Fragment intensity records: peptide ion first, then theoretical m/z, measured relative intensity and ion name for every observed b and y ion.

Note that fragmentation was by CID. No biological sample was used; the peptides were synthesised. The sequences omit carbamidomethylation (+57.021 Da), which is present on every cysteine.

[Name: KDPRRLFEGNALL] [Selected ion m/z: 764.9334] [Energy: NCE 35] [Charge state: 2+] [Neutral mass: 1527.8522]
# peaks
1) 244.129 : 1 (b2)
2) 245.186 : 1 (y2)
3) 316.223 : 1 (y3)
4) 341.182 : 1 (b3)
5) 383.738 : 1 (b6++)
6) 430.266 : 1 (y4)
7) 457.272 : 1 (b7++)
8) 487.287 : 1 (y5)
9) 497.283 : 1 (b4)
10) 516.795 : 1 (y9++)
11) 521.793 : 1 (b8++)
12) 594.846 : 1 (y10++)
13) 607.325 : 1 (b10++)
14) 616.330 : 1 (y6)
15) 642.844 : 1 (b11++)
16) 643.372 : 100 (y11++)
17) 653.384 : 1 (b5)
18) 699.386 : 1 (b12++)
19) 700.886 : 1 (y12++)
20) 876.483 : 1 (y8)
21) 913.537 : 1 (b7)
22) 1032.584 : 1 (y9)
23) 1042.579 : 1 (b8)
24) 1099.601 : 1 (b9)
25) 1213.644 : 1 (b10)
26) 1285.738 : 1 (y11)
27) 1400.765 : 1 (y12)
//

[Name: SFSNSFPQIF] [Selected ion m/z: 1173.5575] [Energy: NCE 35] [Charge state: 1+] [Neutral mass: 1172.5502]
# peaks
1) 407.229 : 1 (y3)
2) 436.183 : 1 (b4)
3) 504.282 : 100 (y4)
4) 523.215 : 1 (b5)
5) 651.350 : 9 (y5)
6) 670.283 : 6 (b6)
7) 738.382 : 4 (y6)
8) 767.336 : 1 (b7)
9) 852.425 : 2 (y7)
10) 895.394 : 5 (b8)
11) 939.457 : 5 (y8)
12) 1008.479 : 55 (b9)
13) 1086.526 : 1 (y9)
//

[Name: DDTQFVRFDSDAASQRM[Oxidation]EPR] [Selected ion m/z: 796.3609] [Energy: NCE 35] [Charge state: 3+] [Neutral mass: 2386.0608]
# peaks
1) 231.061 : 1 (b2)
2) 272.172 : 49 (y2)
3) 332.109 : 1 (b3)
4) 401.214 : 1 (y3)
5) 416.708 : 1 (y6++)
6) 460.167 : 2 (b4)
7) 460.224 : 2 (y7++)
8) 505.241 : 3 (b8++)
9) 531.261 : 50 (y9++)
10) 548.250 : 4 (y4)
11) 588.775 : 2 (y10++)
12) 606.270 : 2 (b10++)
13) 607.236 : 2 (b5)
14) 632.291 : 26 (y11++)
15) 689.804 : 5 (y12++)
16) 699.302 : 8 (b12++)
17) 704.351 : 3 (y5)
18) 706.304 : 10 (b6)
19) 734.821 : 5 (b13++)
20) 778.337 : 25 (b14++)
21) 832.409 : 8 (y6)
22) 841.389 : 2 (y14++)
23) 842.366 : 3 (b15++)
24) 862.405 : 4 (b7)
25) 919.441 : 4 (y7)
26) 920.416 : 8 (b16++)
27) 964.458 : 4 (y16++)
28) 990.479 : 1 (y8)
29) 1009.474 : 6 (b8)
30) 1028.487 : 4 (y17++)
31) 1058.455 : 100 (b18++)
32) 1061.516 : 2 (y9)
33) 1079.011 : 1 (y18++)
34) 1106.982 : 7 (b19++)
35) 1124.501 : 19 (b9)
36) 1136.524 : 1 (y19++)
37) 1176.543 : 1 (y10)
38) 1211.533 : 3 (b10)
39) 1263.575 : 1 (y11)
40) 1326.560 : 24 (b11)
41) 1378.602 : 1 (y12)
42) 1397.597 : 1 (b12)
43) 1468.634 : 1 (b13)
44) 1525.670 : 1 (y13)
45) 1555.666 : 1 (b14)
46) 1681.771 : 1 (y14)
47) 1683.724 : 1 (b15)
//

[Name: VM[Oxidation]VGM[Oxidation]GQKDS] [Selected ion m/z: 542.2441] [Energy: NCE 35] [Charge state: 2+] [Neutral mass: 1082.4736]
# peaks
1) 221.077 : 3 (y2)
2) 247.111 : 25 (b2)
3) 341.147 : 1 (y6++)
4) 346.180 : 13 (b3)
5) 349.172 : 12 (y3)
6) 403.201 : 3 (b4)
7) 419.192 : 3 (y8++)
8) 432.209 : 3 (b8++)
9) 477.230 : 2 (y4)
10) 489.723 : 100 (b9++)
11) 492.710 : 12 (y9++)
12) 534.252 : 9 (y5)
13) 550.236 : 3 (b5)
14) 607.258 : 2 (b6)
15) 681.287 : 5 (y6)
16) 735.316 : 18 (b7)
17) 738.309 : 41 (y7)
18) 837.377 : 80 (y8)
19) 863.411 : 8 (b8)
20) 978.438 : 1 (b9)
21) 984.412 : 3 (y9)
//

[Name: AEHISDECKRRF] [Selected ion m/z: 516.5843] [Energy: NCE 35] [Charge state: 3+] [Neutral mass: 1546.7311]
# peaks
1) 166.086 : 1 (y1)
2) 201.087 : 5 (b2)
3) 226.119 : 1 (b4++)
4) 239.648 : 1 (y3++)
5) 303.695 : 2 (y4++)
6) 322.187 : 1 (y2)
7) 338.146 : 28 (b3)
8) 383.711 : 13 (y5++)
9) 391.669 : 1 (b7++)
10) 448.232 : 82 (y6++)
11) 451.230 : 17 (b4)
12) 478.288 : 6 (y3)
13) 538.262 : 2 (b5)
14) 549.261 : 100 (y8++)
15) 605.803 : 94 (y9++)
16) 606.383 : 35 (y4)
17) 613.783 : 1 (b10++)
18) 653.289 : 22 (b6)
19) 674.333 : 89 (y10++)
20) 738.854 : 6 (y11++)
21) 782.332 : 3 (b7)
22) 895.457 : 1 (y6)
//

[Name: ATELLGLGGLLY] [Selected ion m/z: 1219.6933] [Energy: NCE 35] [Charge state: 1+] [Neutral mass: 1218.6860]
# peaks
1) 408.249 : 1 (y3)
2) 415.219 : 1 (b4)
3) 465.271 : 2 (y4)
4) 522.292 : 1 (y5)
5) 528.303 : 1 (b5)
6) 585.324 : 2 (b6)
7) 635.376 : 3 (y6)
8) 692.398 : 12 (y7)
9) 698.408 : 12 (b7)
10) 755.430 : 7 (b8)
11) 805.482 : 6 (y8)
12) 812.451 : 18 (b9)
13) 918.566 : 4 (y9)
14) 925.535 : 73 (b10)
15) 1038.619 : 100 (b11)
16) 1047.609 : 2 (y10)
//